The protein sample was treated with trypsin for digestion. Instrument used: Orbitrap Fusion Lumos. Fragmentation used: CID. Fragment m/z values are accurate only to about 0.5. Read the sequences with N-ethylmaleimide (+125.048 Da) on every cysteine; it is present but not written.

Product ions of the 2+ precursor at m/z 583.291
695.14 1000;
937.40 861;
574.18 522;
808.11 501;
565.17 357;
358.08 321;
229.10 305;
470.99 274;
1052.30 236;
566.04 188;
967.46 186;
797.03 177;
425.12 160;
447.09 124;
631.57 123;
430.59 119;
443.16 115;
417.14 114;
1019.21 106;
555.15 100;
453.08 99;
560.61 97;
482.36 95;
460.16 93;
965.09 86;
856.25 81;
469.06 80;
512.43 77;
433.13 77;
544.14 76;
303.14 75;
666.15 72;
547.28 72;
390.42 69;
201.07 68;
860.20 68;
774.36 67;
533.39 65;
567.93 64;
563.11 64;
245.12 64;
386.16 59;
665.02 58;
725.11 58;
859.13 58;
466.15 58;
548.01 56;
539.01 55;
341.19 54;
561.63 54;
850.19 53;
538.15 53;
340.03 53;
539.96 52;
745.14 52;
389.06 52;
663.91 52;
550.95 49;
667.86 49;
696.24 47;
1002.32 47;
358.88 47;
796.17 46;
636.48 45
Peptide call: IDEIDYNGVK
Confidence: 99%
Chemical formula: C51H80N12O19
Monoisotopic mass: 1164.5663 Da
Intensity explained: 57%
Backbone bonds with an ion: 7 of 9
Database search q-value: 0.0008
Precursor neutral mass: 1164.567 Da
Order taken from the database: D5-Y6, G8-V9
Peak labels:
695.14 1000 [y6+];
937.40 861 [y8+];
574.18 522 [parent-H2O++];
808.11 501 [y7+];
565.17 357 [unknown];
358.08 321 [b3+];
229.10 305 [b2+];
470.99 274 [b4+];
1052.30 236 [y9+];
566.04 188 [unknown];
967.46 186 [unknown];
797.03 177 [unknown];
425.12 160 [unknown];
447.09 124 [unknown];
631.57 123 [unknown];
430.59 119 [unknown];
443.16 115 [a4+];
417.14 114 [y4+];
1019.21 106 [b9+];
555.15 100 [unknown];
453.08 99 [b4-H2O+];
560.61 97 [unknown];
482.36 95 [unknown];
460.16 93 [y8-H2O++];
965.09 86 [unknown];
856.25 81 [unknown];
469.06 80 [y8++];
512.43 77 [unknown];
433.13 77 [unknown];
544.14 76 [unknown];
303.14 75 [y3+];
666.15 72 [unknown];
547.28 72 [unknown];
390.42 69 [unknown];
201.07 68 [a2+];
860.20 68 [unknown];
774.36 67 [unknown];
533.39 65 [unknown];
567.93 64 [unknown];
563.11 64 [y5-NH3+];
245.12 64 [unknown];
386.16 59 [unknown];
665.02 58 [unknown];
725.11 58 [unknown];
859.13 58 [unknown];
466.15 58 [unknown];
548.01 56 [unknown];
539.01 55 [unknown];
341.19 54 [unknown];
561.63 54 [unknown];
850.19 53 [unknown];
538.15 53 [unknown];
340.03 53 [b3-H2O+];
539.96 52 [unknown];
745.14 52 [unknown];
389.06 52 [unknown];
663.91 52 [unknown];
550.95 49 [unknown];
667.86 49 [unknown];
696.24 47 [y6+ iso1];
1002.32 47 [b9-NH3+];
358.88 47 [unknown];
796.17 46 [unknown];
636.48 45 [unknown]